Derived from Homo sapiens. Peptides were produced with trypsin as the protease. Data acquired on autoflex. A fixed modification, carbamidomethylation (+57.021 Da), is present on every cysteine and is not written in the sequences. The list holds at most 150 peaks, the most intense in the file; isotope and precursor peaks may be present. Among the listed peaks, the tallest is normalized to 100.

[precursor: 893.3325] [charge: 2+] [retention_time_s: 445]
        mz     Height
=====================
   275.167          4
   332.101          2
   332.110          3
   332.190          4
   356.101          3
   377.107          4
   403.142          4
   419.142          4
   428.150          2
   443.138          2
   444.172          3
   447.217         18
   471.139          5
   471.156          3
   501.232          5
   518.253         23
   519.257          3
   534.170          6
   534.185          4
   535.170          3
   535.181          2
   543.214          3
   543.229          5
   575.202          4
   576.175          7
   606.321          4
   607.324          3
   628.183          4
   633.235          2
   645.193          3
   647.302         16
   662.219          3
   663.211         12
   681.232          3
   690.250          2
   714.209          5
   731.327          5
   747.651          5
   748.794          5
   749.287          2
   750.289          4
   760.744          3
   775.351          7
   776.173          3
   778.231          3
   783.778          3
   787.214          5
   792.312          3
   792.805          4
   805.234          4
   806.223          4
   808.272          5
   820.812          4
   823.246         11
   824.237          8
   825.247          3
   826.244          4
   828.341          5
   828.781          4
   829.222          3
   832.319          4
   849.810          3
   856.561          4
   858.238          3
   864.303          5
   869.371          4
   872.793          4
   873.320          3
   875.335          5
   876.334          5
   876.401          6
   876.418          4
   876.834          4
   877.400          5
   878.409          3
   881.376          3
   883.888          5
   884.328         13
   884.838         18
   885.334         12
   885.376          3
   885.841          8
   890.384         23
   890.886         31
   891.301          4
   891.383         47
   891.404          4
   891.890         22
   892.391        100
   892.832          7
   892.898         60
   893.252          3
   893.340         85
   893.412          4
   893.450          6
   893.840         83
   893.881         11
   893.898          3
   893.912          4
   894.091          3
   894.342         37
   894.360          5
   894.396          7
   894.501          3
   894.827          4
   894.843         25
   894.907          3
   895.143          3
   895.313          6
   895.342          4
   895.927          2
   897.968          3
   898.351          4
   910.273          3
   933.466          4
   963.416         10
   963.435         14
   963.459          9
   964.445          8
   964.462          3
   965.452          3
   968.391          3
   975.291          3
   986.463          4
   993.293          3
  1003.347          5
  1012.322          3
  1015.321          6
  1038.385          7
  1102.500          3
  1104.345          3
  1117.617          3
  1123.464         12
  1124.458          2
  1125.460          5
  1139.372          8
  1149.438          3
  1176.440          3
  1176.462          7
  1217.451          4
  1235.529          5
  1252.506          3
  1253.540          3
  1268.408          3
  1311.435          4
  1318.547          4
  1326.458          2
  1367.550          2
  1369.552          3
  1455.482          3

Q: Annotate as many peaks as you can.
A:
275.167 → y2
332.110 → DSE internal
332.190 → y3
419.142 → b4
444.172 → QEAD internal
447.217 → y4
501.232 → y5-NH3
518.253 → y5
519.257 → y5 isotope
534.170 → b5
535.170 → b5 isotope
645.193 → b6-H2O
647.302 → y6
663.211 → b6
748.794 → y13++
775.351 → y7
792.312 → y14++
805.234 → b7-H2O
823.246 → b7
849.810 → y15++
876.401 → y8
877.400 → y8 isotope
878.409 → y8 2nd isotope
884.328 → precursor-H2O++
884.838 → precursor-NH3++
885.334 → precursor-NH3++ isotope
885.841 → precursor-NH3++ 2nd isotope
893.340 → precursor++
893.840 → precursor++ isotope
910.273 → b8
963.435 → y9
964.445 → y9 isotope
965.452 → y9 2nd isotope
993.293 → b9-H2O
1123.464 → y10
1139.372 → b10
1252.506 → y11
1268.408 → b11
1367.550 → y12

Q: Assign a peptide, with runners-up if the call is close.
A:
- SDSEDECSTQEADGQK	99%

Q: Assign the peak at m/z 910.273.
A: m/z: 910.273 | Ion: b8 | Description: the first 8 residues (SDSEDECS), charge 1+